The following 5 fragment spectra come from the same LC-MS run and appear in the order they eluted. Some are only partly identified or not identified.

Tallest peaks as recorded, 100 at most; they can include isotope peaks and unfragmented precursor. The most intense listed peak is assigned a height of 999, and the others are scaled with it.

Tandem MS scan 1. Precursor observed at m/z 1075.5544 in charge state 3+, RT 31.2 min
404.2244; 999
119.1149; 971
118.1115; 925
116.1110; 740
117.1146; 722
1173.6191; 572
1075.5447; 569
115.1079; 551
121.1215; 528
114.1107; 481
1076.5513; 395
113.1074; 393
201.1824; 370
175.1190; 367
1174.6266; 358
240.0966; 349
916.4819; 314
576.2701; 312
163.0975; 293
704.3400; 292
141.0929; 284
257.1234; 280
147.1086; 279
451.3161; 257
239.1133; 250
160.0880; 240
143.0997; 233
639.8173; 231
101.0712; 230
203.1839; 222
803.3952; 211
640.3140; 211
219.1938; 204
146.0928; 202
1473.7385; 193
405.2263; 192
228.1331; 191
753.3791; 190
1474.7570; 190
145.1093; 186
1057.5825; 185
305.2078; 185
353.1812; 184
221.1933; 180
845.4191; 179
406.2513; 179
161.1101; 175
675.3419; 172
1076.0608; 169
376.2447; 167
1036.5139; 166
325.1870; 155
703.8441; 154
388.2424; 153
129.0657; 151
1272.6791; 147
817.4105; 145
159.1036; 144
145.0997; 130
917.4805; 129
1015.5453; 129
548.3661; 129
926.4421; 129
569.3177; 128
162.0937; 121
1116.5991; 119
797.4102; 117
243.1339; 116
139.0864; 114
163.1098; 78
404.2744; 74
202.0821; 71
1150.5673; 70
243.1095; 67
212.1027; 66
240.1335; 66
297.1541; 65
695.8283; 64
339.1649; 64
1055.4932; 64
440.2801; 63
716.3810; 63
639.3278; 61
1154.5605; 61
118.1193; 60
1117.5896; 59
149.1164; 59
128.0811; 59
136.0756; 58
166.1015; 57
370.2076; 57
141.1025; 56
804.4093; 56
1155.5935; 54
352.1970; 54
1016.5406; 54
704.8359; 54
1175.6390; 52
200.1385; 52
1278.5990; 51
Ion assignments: y_1 +R (175.1190), y_4 +GTA (404.2244), y_6 +GD (576.2701), y_7 +V (675.3419), y_8 +Q (803.3952), y_9 +L (916.4819), y_10 +V (1015.5453), y_11 +T (1116.5991), y_12 +G (1173.6191), y_13 +V (1272.6791), y_15 +SN (1473.7385), y_12-H2O (1155.5935), b_6-NH3 (1036.5139), b_7-NH3 (1150.5673), b_8-NH3 (1278.5990), imm. Q (101.0712), imm. Y (136.0756), reporter (113.1074), reporter (114.1107), reporter (115.1079), reporter (116.1110), reporter (117.1146), reporter (118.1115), reporter (118.1193), reporter (119.1149), reporter (121.1215), y_4 13C (405.2263), y_9 13C (917.4805), y_10 13C (1016.5406), y_12 13C (1174.6266), y_12 13C2 (1175.6390)
Candidates, best first: {"[+304.2054]-QQIESYNQEVQVSNVGTVLQVGDGTAR as its M+1 isotope": 0.65, "[+304.2054]-QQIESYN[+0.9840]QEVQVSNVGTVLQVGDGTAR": 0.20, "[+304.2054]-QQIESYNQ[+0.9840]EVQVSNVGTVLQVGDGTAR": 0.05, "[+304.2054]-QQ[+0.9840]IESYNQEVQVSNVGTVLQVGDGTAR": 0.05}
Organism: Microcystis aeruginosa

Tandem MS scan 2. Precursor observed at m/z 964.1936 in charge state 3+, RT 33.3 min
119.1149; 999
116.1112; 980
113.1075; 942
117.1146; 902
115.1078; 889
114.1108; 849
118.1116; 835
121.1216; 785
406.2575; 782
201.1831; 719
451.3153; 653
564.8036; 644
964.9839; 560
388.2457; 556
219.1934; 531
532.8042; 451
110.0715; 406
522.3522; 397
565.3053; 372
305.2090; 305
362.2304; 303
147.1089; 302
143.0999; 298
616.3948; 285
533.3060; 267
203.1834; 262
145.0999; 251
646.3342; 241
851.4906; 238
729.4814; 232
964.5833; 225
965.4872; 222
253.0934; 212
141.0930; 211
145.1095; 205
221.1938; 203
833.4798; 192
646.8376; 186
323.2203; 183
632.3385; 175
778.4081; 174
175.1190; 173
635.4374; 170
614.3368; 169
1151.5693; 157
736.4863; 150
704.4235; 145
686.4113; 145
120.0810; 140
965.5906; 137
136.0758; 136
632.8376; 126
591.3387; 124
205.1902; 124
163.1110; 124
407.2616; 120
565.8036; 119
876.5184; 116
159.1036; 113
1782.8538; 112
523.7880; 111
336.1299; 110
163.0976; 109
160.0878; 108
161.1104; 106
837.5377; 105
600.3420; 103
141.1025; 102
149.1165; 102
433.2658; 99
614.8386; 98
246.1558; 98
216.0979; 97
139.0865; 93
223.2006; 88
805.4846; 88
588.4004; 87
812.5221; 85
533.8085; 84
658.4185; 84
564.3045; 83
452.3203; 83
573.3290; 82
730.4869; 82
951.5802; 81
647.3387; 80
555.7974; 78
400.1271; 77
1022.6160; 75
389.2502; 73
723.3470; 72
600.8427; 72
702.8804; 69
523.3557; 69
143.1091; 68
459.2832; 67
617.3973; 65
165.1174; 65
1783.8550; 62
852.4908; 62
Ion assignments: y_1 +K[+304.2054] (451.3153), y_2 +A (522.3522), y_3 +L (635.4374), y_4 +T (736.4863), y_5 +T (837.5377), y_6 +N (951.5802), y_7 +A (1022.6160), b_1 +[+304.2054]-T (406.2575), b_3 +PI (616.3948), b_4 +I (729.4814), b_5 +M[+15.9949] (876.5184), b_7^2 +HD (564.8036), b_8^2 +Y (646.3342), b_9^2 +L (702.8804), b_5-CH4SO (812.5221), b_7-H2O^2 (555.7974), a_3 (588.4004), internal TGG (216.0979), internal M[+15.9949]HD (400.1271), internal PIIM[+15.9949]HD (723.3470), imm. H (110.0715), imm. Y (136.0758), reporter (113.1075), reporter (114.1108), reporter (115.1078), reporter (116.1112), reporter (117.1146), reporter (118.1116), reporter (119.1149), reporter (121.1216), b_1 13C (407.2616), y_1 13C (452.3203), y_2 13C (523.3557), b_7^2 13C (565.3053), b_7^2 13C2 (565.8036), b_3 13C (617.3973), b_8^2 13C (646.8376), b_8^2 13C2 (647.3387), b_4 13C (730.4869)
Candidates, best first: {"[+304.2054]-TPIIM[+15.9949]HDYLTGGFTANTTLAK[+304.2054] as its M+1 isotope": 0.99}
Matched intensity: 55%
Organism: Microcystis aeruginosa
Order not shown by the fragments: P2-I3, H6-D7, T10-T14

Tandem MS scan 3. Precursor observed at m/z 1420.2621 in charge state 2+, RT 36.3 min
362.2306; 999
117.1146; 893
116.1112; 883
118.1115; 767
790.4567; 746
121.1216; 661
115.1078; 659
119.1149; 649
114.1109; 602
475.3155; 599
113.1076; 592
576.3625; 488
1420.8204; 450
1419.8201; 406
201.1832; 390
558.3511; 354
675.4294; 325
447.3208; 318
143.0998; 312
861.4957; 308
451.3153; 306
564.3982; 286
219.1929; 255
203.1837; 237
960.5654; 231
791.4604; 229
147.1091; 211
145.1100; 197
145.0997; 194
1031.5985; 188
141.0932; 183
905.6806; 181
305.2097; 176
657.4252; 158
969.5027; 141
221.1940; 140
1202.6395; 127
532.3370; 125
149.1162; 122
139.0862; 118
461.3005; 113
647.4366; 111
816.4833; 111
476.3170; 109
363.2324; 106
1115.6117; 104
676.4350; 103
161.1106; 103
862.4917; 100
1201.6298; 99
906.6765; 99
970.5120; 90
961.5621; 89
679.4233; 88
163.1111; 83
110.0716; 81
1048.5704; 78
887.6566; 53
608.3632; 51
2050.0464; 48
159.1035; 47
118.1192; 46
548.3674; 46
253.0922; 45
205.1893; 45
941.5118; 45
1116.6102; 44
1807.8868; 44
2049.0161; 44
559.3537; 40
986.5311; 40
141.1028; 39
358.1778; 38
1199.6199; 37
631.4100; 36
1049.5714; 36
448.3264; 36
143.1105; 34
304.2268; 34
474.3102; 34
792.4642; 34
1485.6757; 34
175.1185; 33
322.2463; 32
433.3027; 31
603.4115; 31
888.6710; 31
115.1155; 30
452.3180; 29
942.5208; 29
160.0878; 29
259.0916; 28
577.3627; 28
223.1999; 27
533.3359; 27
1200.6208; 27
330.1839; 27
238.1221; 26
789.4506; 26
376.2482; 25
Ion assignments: y_1 +K[+304.2054] (451.3153), y_2 +L (564.3982), y_3 +D (679.4233), y_4 +H (816.4833), y_6 +MT (1048.5704), b_1 +[+304.2054]-G (362.2306), b_2 +I (475.3155), b_3 +T (576.3625), b_4 +V (675.4294), b_5 +N[+0.9840] (790.4567), b_6 +A (861.4957), b_7 +V (960.5654), b_8 +A (1031.5985), y_1-H2O (433.3027), b_3-H2O (558.3511), b_4-H2O (657.4252), a_2 (447.3208), a_3 (548.3674), a_4 (647.4366), internal HD (253.0922), imm. H (110.0716), whole tag (305.2097), reporter (113.1076), reporter (114.1109), reporter (115.1078), reporter (115.1155), reporter (116.1112), reporter (117.1146), reporter (118.1115), reporter (118.1192), reporter (119.1149), reporter (121.1216), b_1 13C (363.2324), a_2 13C (448.3264), y_1 13C (452.3180), b_2 13C (476.3170), b_3-H2O 13C (559.3537), b_3 13C (577.3627), b_4 13C (676.4350), b_5 13C (791.4604), b_5 13C2 (792.4642), b_6 13C (862.4917), b_7 13C (961.5621), y_6 13C (1049.5714)
Candidates, best first: {"[+304.2054]-GITVN[+0.9840]AVAPGFIETDMTHDLK[+304.2054] as its M+1 isotope": 0.90}
Matched intensity: 69%
Organism: Microcystis aeruginosa
Order not shown by the fragments: P9-D15, M16-T17

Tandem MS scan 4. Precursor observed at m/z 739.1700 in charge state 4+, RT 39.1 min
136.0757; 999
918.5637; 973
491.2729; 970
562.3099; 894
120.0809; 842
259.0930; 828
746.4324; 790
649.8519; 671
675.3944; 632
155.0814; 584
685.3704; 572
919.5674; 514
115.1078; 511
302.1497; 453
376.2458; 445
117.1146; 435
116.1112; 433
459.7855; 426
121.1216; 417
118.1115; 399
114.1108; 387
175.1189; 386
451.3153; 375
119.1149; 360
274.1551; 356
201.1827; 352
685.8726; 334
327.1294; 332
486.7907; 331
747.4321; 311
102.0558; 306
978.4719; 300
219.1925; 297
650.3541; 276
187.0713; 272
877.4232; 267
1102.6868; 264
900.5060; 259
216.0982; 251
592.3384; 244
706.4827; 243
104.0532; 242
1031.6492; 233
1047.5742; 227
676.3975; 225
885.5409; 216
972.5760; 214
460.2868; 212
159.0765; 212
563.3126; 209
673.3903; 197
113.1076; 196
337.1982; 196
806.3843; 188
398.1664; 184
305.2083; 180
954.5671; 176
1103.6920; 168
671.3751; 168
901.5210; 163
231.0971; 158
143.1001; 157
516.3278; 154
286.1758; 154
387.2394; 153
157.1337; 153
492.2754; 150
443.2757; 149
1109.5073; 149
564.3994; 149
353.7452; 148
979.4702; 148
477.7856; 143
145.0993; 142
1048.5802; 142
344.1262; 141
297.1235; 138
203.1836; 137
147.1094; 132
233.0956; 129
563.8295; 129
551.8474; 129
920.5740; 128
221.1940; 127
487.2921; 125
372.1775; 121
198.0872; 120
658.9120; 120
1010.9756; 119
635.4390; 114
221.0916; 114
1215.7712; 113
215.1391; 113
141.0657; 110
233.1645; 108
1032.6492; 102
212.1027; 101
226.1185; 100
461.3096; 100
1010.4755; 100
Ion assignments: y_1 +R (175.1189), y_3 +K[+304.2054]V (706.4827), y_3^2 (353.7452), y_5 +PD (918.5637), y_5^2 (459.7855), y_6 +I (1031.6492), y_6^2 (516.3278), y_7 +A (1102.6868), y_7^2 (551.8474), y_8 +L (1215.7712), y_9^2 +T (658.9120), b_1 +[+304.2054]-A (376.2458), b_2 +N[+0.9840] (491.2729), b_3 +A (562.3099), b_4 +I (675.3944), b_5 +A (746.4324), b_7 +PG (900.5060), b_8 +F (1047.5742), internal APG (226.1185), internal TLA (286.1758), internal PGF (302.1497), imm. E (102.0558), imm. M (104.0532), reporter (113.1076), reporter (114.1108), reporter (115.1078), reporter (116.1112), reporter (117.1146), reporter (118.1115), reporter (119.1149), reporter (121.1216), y_5^2 13C (460.2868), b_2 13C (492.2754), b_3 13C (563.3126), b_4 13C (676.3975), b_5 13C (747.4321), y_5 13C (919.5674), y_5 13C2 (920.5740), y_6 13C (1032.6492), b_8 13C (1048.5802), y_7 13C (1103.6920)
Candidates, best first: {"[+304.2054]-AN[+0.9840]AIAPGFINTEMTLAIPDK[+304.2054]VR as its M+2 isotope": 0.90}
Matched intensity: 49%
Organism: Microcystis aeruginosa
Order not shown by the fragments: P6-G7, I9-M13, P18-D19, K20-V21

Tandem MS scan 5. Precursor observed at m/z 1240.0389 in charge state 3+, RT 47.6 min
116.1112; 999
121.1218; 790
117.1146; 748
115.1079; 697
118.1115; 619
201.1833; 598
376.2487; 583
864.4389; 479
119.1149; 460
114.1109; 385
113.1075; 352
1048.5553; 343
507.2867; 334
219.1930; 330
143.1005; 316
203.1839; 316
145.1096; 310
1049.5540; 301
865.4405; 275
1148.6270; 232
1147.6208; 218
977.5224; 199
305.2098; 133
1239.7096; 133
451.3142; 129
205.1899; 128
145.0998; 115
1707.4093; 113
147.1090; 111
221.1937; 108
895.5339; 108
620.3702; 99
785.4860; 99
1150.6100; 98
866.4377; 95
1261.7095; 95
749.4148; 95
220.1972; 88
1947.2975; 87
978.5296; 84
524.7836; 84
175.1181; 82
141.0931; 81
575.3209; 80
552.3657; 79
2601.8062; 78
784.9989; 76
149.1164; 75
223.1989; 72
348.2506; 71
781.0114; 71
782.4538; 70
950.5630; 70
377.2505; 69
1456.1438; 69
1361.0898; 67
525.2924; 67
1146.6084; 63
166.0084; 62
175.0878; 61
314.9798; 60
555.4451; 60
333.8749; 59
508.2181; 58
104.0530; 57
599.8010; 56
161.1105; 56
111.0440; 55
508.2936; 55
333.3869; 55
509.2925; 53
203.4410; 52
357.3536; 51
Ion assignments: y_1 +K[+304.2054] (451.3142), y_2 +T (552.3657), y_4 +ET (782.4538), y_5 +L (895.5339), y_9^2 (784.9989), b_1 +[+304.2054]-A (376.2487), b_2 +M (507.2867), b_3 +L (620.3702), b_4 +E (749.4148), b_5 +D (864.4389), b_6 +I (977.5224), b_7 +A (1048.5553), b_8 +V (1147.6208), a_1 (348.2506), imm. M (104.0530), whole tag (305.2098), reporter (113.1075), reporter (114.1109), reporter (115.1079), reporter (116.1112), reporter (117.1146), reporter (118.1115), reporter (119.1149), reporter (121.1218), b_1 13C (377.2505), b_2 13C (508.2936), b_2 13C2 (509.2925), b_5 13C (865.4405), b_5 13C2 (866.4377), b_6 13C (978.5296), b_7 13C (1049.5540), b_8 13C (1148.6270)
Candidates, best first: {"[+304.2054]-AMLEDIAVLTGGQVISEDAGLK[+304.2054]LETTK[+304.2054] as its M+3 isotope": 0.95}
Matched intensity: 66%
Organism: Microcystis aeruginosa
Order not shown by the fragments: L9-D18, A19-K22, E24-T25

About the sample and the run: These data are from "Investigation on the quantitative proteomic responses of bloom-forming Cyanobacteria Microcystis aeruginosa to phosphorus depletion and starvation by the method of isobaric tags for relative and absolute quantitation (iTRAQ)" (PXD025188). The sample was taken from Microcystis aeruginosa. Experimental condition: strain: FACHB-905; material: cells; medium: BG-11 with varied phosphorus; time: 7 days; mixed conditions: phosphorus 5.4 mg/L (2 replicates), 0.054 mg/L (3 replicates), 0 mg/L (3 replicates); fraction: SCX fraction 9. enzyme=trypsin. MS2 spectra: HCD, acquired on Q Exactive HF.